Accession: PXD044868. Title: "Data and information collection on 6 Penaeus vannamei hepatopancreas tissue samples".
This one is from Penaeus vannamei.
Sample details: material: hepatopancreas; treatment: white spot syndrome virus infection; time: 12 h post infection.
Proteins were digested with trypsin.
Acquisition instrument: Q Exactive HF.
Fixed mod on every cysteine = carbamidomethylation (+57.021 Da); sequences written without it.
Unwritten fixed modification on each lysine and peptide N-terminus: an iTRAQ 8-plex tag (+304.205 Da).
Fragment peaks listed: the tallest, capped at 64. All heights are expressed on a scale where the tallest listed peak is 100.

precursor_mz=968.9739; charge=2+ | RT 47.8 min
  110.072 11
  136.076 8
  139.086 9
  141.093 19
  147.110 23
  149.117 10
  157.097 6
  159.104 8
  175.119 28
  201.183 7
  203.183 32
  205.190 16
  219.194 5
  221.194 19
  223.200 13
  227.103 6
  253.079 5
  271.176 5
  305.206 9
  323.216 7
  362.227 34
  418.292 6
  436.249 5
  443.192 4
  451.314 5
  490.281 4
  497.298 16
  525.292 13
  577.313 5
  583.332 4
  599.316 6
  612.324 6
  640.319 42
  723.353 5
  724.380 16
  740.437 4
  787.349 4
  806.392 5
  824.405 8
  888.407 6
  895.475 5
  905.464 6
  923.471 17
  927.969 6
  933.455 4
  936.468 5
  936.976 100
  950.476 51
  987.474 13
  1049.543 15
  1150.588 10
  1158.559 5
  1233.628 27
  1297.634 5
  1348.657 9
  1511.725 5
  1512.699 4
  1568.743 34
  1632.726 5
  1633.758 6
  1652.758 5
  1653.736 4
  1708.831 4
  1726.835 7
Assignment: GYDM(ox)TVPEFSAMIR (high)
PTMs: oxidation on M4 | Molecular formula: C78[13C]7H133N20[15N]O26S2 | Mass error: -2.3 ppm | Share of listed intensity explained: 57% | Protein match: DUF885 domain-containing protein (C7M84_006195, A0A423TFI1) | Organism: Penaeus vannamei | Residues whose order the peaks leave open: P7-E8, A11-I13
Assignments:
imm. Y: 136.076
y1+: 175.119
y2-NH3+: 271.176
b1+: 362.227
y4+: 490.281
a2+: 497.298
b2+: 525.292
y5+: 577.313
a3+: 612.324
b3+: 640.319
y6+: 724.380
b4+: 787.349
b5-CH4SO+: 824.405
b5+: 888.407
b6-CH4SO+: 923.471
y8-NH3+: 933.455
parent-CH4SO++: 936.976
y8+: 950.476
b6+: 987.474
y9+: 1049.543
y10+: 1150.588
y11-CH4SO+: 1233.628
y11+: 1297.634
y12-CH4SO+: 1348.657
y13-CH4SO+: 1511.725